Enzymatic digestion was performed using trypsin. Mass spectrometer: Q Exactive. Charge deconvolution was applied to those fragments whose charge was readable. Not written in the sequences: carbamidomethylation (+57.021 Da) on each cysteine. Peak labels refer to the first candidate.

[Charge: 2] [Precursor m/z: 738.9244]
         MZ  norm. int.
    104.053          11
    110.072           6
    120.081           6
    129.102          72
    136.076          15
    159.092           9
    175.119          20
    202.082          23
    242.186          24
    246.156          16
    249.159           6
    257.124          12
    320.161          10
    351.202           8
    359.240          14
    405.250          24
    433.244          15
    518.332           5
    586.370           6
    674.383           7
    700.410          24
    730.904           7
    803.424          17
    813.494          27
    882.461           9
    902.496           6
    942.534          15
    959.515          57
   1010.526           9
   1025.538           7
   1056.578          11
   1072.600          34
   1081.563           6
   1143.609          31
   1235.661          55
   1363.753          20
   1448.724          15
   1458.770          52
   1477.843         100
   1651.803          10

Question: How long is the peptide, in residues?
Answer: 13 residues long.

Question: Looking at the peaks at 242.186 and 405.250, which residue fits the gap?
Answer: The interval measures 163.064 and matches tyrosine (Y), residue mass 163.063.

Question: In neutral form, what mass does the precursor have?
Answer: First m/z − 1.00728, then × 2: 1475.834 Da.

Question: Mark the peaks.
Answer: 175.119 -> y1; 674.383 -> y6; 803.424 -> y7; 902.496 -> y8; 959.515 -> y9; 1072.600 -> y10; 1235.661 -> y11; 1363.753 -> y12; 242.186 -> b2; 405.250 -> b3; 518.332 -> b4; 433.244 -> int. YLGV; 136.076 -> Y immonium

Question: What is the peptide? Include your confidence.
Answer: LKYLGVETVLGER
Assignment confidence: almost certain

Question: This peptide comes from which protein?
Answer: Ferroptosis suppressor protein 1 (NEMVEDRAFT_v1g164994, A7S0N6), residues 147 to 159.

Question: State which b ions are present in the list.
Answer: b2, b3 and b4.

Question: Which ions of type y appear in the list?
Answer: y1, y6, y7, y8, y9, y10, y11 and y12.

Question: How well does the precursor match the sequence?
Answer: m/z (calc) = 738.9247; error = -0.4 ppm.